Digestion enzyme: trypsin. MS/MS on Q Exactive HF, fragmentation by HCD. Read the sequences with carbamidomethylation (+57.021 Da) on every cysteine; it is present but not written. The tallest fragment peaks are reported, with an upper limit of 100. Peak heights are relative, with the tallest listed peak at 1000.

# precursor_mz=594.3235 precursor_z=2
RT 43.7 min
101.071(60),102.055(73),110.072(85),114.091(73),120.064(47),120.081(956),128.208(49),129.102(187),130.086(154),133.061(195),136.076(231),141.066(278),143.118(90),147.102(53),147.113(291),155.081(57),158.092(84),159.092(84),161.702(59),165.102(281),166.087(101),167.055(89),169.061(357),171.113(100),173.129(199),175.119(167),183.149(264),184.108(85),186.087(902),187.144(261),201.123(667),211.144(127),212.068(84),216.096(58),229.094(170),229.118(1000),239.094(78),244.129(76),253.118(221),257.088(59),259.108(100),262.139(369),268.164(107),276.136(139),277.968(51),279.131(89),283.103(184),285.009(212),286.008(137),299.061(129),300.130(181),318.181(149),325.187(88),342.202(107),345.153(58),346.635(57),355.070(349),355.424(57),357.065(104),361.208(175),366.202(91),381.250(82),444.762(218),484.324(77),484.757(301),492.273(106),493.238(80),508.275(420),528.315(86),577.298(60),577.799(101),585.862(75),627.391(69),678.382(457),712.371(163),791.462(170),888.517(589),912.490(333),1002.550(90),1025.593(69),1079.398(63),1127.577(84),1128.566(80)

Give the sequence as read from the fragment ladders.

For the precursor at m/z 594.3235 in charge state 2+, the neutral mass is 1186.632 Da.

Start at 19.018 (water plus a proton) and follow the y series from the C-terminus:
y1 147.113: +128.095 = K
y2 262.139: +115.026 = D
y3 361.208: +99.069 = V
y4 508.275: +147.067 = F
y6 678.382: +170.107 = a mass that would fit A + V, or G + L/I
y7 791.462: +113.080 = L/I
y8 888.517: +97.055 = P
Subtract the last y ion from the whole peptide (MH+): 299.12 = a gap that this step does not resolve

b ions: N-terminus first, starting mass one proton (1.007):
b2 186.087: +185.080 = a mass that would fit A + N, or G + Q
b3 300.130: +114.043 = N

Together the steps give [185.080]NPL[170.107]FVDK, with each open stretch written as its mass. Read L as L or I.

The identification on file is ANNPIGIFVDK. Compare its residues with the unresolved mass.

185.080 = AN (calculated 185.080)
170.107 = GI (calculated 170.106)
Total: 1186.635 Da calculated, 1186.632 Da from the precursor.

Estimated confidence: secure, 99%
Annotated peaks:
120.081 → imm(F)
129.102 → y1-H2O
130.086 → y1-NH3
147.113 → y1
158.092 → a2
169.061 → b2-NH3
186.087 → b2
244.129 → y2-H2O
262.139 → y2
268.164 → internal-PIG
283.103 → b3-NH3
300.130 → b3
318.181 → internal-GIF
325.187 → internal-NPI
361.208 → y3
381.250 → internal-PIGI
444.762 → y8++
493.238 → b5-NH3
508.275 → y4
528.315 → internal-PIGIF
678.382 → y6
791.462 → y7
888.517 → y8